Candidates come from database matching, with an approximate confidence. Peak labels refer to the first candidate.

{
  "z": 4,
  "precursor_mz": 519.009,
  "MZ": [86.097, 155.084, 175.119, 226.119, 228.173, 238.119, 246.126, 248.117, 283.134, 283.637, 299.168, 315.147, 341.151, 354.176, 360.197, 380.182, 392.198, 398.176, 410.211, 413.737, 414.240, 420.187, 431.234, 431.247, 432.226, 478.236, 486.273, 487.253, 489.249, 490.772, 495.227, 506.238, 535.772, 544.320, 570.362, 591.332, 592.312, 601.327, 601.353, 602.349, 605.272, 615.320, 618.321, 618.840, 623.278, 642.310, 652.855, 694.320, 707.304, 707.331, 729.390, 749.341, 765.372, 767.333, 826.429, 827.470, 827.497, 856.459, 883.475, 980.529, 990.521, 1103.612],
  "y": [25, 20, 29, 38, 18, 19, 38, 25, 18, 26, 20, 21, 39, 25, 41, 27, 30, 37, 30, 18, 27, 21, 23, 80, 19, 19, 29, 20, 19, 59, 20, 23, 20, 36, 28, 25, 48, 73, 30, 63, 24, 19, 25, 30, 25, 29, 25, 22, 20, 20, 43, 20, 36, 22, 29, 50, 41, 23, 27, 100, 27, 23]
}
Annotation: 175.119 = y1+, 360.197 = y3+, 431.234 = y4+, 544.320 = y5+, 601.353 = y6+, 729.390 = y7+, 826.429 = y8+, 413.737 = y8++, 883.475 = y9+, 980.529 = y10+, 490.772 = y10++, 618.321 = y13++, 767.333 = b10+, 749.341 = b10-H2O+, 226.119 = int. PGA, 299.168 = int. QGI, 341.151 = int. PGAD, 495.227 = int. PGADGP, 86.097 = imm(L/I)
Sequences that fit: {"GSPGADGPAGAPGTPGPQGIAGQR": "fairly high"}
Mods: none; Formula: C86H137N29O31; Monoisotopic mass: 2072.0035 Da; From protein: Collagen alpha-1(I) chain (COL1A1, P02452); Location: 935-958; Species: Homo sapiens; Residues the ladder does not order: G1-G10, P12-T14, G22-Q23

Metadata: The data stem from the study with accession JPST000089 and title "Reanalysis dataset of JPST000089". Sample source (organism): Homo sapiens. Recorded for this sample: strain: TIG-120; material: dermal fibroblast cells. Digest: trypsin. Tandem mass spectra were obtained on TripleTOF 5600.